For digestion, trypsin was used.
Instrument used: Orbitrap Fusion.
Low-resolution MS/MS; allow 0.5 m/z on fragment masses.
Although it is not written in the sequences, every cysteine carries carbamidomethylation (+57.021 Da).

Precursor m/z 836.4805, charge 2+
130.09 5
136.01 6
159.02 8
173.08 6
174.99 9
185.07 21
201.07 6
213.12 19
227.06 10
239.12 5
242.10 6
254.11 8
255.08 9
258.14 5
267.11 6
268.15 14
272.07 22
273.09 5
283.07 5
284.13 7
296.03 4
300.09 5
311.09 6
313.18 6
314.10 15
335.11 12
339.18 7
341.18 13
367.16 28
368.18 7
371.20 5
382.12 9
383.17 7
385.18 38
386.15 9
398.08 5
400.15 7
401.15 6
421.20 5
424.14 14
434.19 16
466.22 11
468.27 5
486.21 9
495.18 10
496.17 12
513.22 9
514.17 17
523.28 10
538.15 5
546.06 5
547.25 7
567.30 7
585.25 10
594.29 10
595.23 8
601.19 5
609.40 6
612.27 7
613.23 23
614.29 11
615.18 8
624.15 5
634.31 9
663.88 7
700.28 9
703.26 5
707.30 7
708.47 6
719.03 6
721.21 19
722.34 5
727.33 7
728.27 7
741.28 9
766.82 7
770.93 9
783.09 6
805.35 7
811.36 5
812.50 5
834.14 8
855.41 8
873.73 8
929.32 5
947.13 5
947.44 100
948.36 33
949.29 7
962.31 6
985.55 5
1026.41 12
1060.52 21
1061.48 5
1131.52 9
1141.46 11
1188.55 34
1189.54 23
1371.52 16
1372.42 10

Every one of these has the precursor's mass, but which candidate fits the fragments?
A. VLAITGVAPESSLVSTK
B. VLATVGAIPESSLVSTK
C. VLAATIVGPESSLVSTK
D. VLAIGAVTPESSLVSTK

Answer B: VLATVGAIPESSLVSTK.

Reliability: firm, 99%
Ion assignments: 947.44 -> y9+, 385.18 -> b4+, 1188.55 -> y12+, 948.36 -> y9+ 13C, 367.16 -> b4-H2O+, 1189.54 -> y12+ 13C, 185.07 -> a2+, 1060.52 -> y10+, 213.12 -> b2+, 721.21 -> y7+, 434.19 -> y4+, 335.11 -> y3+, 466.22 -> b5-H2O+, 594.29 -> b7-H2O+, 523.28 -> b6-H2O+, 386.15 -> b4+ 13C, 513.22 -> a6+, 634.31 -> y6+, 1131.52 -> y11+, 284.13 -> b3+, 547.25 -> y5+, 612.27 -> b7+, 707.30 -> b8-H2O+, 1061.48 -> y10+ 13C, 130.09 -> y1-NH3+, 722.34 -> y7+ 13C, 703.26 -> y7-H2O+